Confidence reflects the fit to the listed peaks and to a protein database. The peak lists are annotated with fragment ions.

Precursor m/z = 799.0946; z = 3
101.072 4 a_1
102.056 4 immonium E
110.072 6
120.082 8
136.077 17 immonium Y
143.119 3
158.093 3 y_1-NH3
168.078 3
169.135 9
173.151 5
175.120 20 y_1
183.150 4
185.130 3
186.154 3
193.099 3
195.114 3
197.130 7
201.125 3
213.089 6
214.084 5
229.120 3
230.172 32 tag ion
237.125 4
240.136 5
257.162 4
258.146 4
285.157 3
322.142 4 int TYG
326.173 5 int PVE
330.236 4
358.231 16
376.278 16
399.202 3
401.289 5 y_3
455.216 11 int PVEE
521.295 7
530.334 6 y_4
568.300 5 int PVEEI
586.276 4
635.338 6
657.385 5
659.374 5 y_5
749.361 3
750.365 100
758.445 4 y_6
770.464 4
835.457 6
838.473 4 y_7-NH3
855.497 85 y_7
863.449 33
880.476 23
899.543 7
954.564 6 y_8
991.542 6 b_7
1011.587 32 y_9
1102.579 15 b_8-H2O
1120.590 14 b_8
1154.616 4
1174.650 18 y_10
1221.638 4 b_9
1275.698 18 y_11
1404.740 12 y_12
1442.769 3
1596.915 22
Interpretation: QYGGDIK[TMT6plex]ETYGVPVEEILR
Confidence: near certain
Mods: a TMT 6/10/11-plex tag on K7
Formula: C105[13C]4H172N25[15N]O34
Calculated monoisotopic mass: 2394.2634 Da
Precursor error: -0.6 ppm
Matched intensity: 49%
Bond coverage: 11 of 18
Observed mass: 2394.262 Da
Order not shown by the fragments: Q1-K7

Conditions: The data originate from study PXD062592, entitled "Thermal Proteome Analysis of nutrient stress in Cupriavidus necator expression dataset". Source organism: Cupriavidus necator H16. Experimental condition: strain: H16; material: cells. The digesting enzyme was trypsin. For these measurements the instrument was Q Exactive. Where isotope peaks gave a fragment's charge, it was converted to its singly charged m/z.